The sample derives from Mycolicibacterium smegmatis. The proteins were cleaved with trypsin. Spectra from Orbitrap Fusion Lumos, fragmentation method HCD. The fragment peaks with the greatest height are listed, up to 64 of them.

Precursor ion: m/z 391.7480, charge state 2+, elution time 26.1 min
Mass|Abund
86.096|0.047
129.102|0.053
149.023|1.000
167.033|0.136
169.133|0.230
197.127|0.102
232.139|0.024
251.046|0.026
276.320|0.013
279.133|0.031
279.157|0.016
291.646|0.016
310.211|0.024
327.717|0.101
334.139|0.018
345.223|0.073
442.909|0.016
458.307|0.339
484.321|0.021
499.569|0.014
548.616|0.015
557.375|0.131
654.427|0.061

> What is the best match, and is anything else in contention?
GAPVLIGR
How sure: 0.99
Runners-up: none

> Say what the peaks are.
232.139 y2, 345.223 y3, 458.307 y4, 557.375 y5, 654.427 y6, 327.717 y6^2, 310.211 int(PVL), 86.096 immonium L/I

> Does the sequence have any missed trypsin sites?
No.

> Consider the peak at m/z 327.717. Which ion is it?
m/z 327.717 is labelled y6^2, which refers to the last 6 residues (PVLIGR), charge 2+.